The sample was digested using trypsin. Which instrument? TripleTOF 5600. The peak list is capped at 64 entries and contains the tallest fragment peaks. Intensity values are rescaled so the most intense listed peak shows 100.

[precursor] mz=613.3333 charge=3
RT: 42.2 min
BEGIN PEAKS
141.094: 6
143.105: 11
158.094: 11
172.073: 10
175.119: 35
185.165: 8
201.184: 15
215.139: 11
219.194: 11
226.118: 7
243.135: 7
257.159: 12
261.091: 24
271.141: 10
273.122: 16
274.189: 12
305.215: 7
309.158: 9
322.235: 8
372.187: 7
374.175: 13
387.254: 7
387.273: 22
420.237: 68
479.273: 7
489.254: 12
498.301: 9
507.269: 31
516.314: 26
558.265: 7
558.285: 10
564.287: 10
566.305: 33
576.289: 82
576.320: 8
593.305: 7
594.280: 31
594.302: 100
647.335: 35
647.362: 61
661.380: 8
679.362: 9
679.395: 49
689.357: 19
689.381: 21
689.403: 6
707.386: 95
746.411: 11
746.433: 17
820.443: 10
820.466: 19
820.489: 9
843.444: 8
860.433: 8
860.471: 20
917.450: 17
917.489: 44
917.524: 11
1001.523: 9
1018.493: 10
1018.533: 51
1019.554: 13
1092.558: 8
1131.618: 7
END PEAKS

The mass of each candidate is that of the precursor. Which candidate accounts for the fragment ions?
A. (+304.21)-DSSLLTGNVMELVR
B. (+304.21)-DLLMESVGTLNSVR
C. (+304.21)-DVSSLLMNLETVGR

A
Matched ions (b and y): 16 for A, 5 for B and 2 for C.

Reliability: 0.99
Fragment matches:
  158.094 y1-NH3
  172.073 int. GN
  175.119 y1
  215.139 int. LT
  243.135 int. EL
  257.159 y2-NH3
  261.091 int. ME
  271.141 int. GNV
  273.122 int. TGN
  274.189 y2
  305.215 whole tag
  372.187 int. TGNV
  374.175 int. MEL
  387.273 y3
  420.237 b1
  479.273 a2
  489.254 b2-H2O
  498.301 y4-H2O
  507.269 b2
  516.314 y4
  566.305 y10++
  576.289 b3-H2O
  594.302 b3
  647.362 y5
  679.395 a4
  689.381 b4-H2O
  707.386 b4
  746.433 y6
  820.466 b5
  843.444 y7-NH3
  860.471 y7
  917.489 y8
  1001.523 y9-NH3
  1018.533 y9
  1131.618 y10